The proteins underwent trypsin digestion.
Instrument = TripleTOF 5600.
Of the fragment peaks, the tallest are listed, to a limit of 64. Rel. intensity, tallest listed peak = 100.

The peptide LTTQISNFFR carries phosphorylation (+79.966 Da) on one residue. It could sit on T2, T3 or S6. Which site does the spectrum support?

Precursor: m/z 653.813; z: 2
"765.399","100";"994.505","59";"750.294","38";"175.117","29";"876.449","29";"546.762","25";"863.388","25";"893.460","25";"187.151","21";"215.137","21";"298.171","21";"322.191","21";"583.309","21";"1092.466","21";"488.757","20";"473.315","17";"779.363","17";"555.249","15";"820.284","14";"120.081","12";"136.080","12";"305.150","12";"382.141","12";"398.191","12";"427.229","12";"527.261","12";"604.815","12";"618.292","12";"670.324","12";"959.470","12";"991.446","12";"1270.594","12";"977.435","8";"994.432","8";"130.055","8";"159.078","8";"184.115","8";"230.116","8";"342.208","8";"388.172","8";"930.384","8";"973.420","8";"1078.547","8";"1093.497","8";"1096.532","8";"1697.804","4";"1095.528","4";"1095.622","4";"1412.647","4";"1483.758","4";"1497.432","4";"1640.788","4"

Judged by y5 at 750.294, y6 at 863.388 and y7 at 991.446, the fit is to S6 and not to T3. Take b2 at 215.137, y5 at 750.294 and y6 at 863.388: this evidence fits S6 and not T2. The modification is placed on S6, which gives LTTQIS(ph)NFFR.

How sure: secure
Ion assignments:
y1 +R: 175.117
y2 +F: 322.191
y4 +NF: 583.309
y5 +S(ph): 750.294
y6 +I: 863.388
y7 +Q: 991.446
y8 +T: 1092.466
b2 +LT: 215.137
y6-H3PO4: 765.399
y7-H3PO4: 893.460
y7-H2O: 973.420
y8-H3PO4: 994.505
b3-H2O: 298.171
parent-H3PO4++: 604.815
internal TQ: 230.116
imm. F: 120.081